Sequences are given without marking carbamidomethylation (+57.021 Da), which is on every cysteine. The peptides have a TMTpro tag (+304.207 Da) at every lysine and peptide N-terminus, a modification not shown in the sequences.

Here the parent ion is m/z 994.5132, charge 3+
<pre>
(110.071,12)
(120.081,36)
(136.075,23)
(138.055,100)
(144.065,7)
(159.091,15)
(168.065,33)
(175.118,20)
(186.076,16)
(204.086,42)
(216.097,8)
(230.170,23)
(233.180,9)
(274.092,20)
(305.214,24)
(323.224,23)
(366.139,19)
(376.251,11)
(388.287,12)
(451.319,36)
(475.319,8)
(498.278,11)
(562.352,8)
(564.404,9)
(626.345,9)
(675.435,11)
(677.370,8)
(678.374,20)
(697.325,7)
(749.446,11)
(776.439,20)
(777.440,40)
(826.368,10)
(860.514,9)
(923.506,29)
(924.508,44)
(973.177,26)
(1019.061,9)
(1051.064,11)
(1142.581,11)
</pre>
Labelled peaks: 175.118 y1 +R | 697.325 y6 | 826.368 y7 +E | 475.319 b2 +GI | 562.352 b3 +S | 675.435 b4 +L | 860.514 b6 +AN | 973.177 p-CH4SO+++ | 136.075 imm Y | 159.091 imm W | 305.214 cleaved tag
Best candidate: GISLANWM[+15.9949]CLAKWESGYNTR (fairly high, 90%)
Formula: C120[13C]14H207N31[15N]4O37S2
Theoretical neutral mass: 2980.5185 Da
Precursor error: -0.2 ppm
Share of listed intensity explained: 20%
Species: Homo sapiens
Residues whose order the peaks leave open: G1-I2, A5-N6, W7-W13, S15-T19

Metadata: Organism: Homo sapiens. The digesting enzyme was trypsin. These are HCD spectra acquired on Orbitrap Exploris 480.